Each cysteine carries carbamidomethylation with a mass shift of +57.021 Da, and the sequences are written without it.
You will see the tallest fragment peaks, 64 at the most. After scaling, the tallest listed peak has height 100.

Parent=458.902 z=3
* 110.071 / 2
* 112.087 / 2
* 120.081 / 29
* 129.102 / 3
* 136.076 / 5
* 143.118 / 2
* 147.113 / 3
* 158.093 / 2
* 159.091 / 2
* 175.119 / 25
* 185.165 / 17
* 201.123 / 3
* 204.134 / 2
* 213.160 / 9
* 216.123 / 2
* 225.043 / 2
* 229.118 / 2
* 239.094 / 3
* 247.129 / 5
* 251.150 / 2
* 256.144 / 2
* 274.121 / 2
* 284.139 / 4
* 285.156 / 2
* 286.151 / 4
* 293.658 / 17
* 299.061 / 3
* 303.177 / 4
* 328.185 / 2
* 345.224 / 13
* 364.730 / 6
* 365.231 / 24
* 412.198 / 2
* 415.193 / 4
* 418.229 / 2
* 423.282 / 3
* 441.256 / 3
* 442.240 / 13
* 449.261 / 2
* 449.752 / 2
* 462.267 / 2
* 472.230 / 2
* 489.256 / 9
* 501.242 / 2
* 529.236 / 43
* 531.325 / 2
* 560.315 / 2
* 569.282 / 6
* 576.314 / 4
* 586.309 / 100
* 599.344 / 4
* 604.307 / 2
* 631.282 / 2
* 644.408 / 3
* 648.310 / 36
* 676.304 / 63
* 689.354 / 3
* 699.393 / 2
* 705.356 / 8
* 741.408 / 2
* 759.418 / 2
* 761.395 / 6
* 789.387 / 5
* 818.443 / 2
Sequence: REENFLPWQR
How sure: almost certain, 99%
Close rivals: n/a
PTMs: none | Calculated monoisotopic mass: 1373.6840 Da | Taxon: Homo sapiens | Order not shown by the fragments: R1-E2
Labelled peaks:
* 110.071 / 2 none
* 112.087 / 2 imm R-NH3
* 120.081 / 29 imm F
* 129.102 / 3 none
* 136.076 / 5 none
* 143.118 / 2 none
* 147.113 / 3 none
* 158.093 / 2 y1-NH3
* 159.091 / 2 imm W
* 175.119 / 25 y1
* 185.165 / 17 none
* 201.123 / 3 none
* 204.134 / 2 none
* 213.160 / 9 none
* 216.123 / 2 none
* 225.043 / 2 none
* 229.118 / 2 none
* 239.094 / 3 none
* 247.129 / 5 none
* 251.150 / 2 none
* 256.144 / 2 internal-PW-CO
* 274.121 / 2 none
* 284.139 / 4 internal-PW
* 285.156 / 2 none
* 286.151 / 4 b2
* 293.658 / 17 y4(2+)
* 299.061 / 3 none
* 303.177 / 4 y2
* 328.185 / 2 none
* 345.224 / 13 none
* 364.730 / 6 none
* 365.231 / 24 none
* 412.198 / 2 internal-PWQ
* 415.193 / 4 b3
* 418.229 / 2 none
* 423.282 / 3 none
* 441.256 / 3 none
* 442.240 / 13 none
* 449.261 / 2 none
* 449.752 / 2 none
* 462.267 / 2 none
* 472.230 / 2 y3-NH3
* 489.256 / 9 y3
* 501.242 / 2 a4
* 529.236 / 43 b4
* 531.325 / 2 none
* 560.315 / 2 none
* 569.282 / 6 y4-NH3
* 576.314 / 4 none
* 586.309 / 100 y4
* 599.344 / 4 none
* 604.307 / 2 none
* 631.282 / 2 none
* 644.408 / 3 none
* 648.310 / 36 a5
* 676.304 / 63 b5
* 689.354 / 3 none
* 699.393 / 2 y5
* 705.356 / 8 none
* 741.408 / 2 none
* 759.418 / 2 none
* 761.395 / 6 a6
* 789.387 / 5 b6
* 818.443 / 2 none

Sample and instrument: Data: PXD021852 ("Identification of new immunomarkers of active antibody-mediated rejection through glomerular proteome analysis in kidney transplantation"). Sampled organism(s): Homo sapiens. Sample details: material: laser-microdissected glomeruli from FFPE kidney allograft biopsy. The proteins were cleaved with trypsin. The instrument was Orbitrap Fusion Lumos.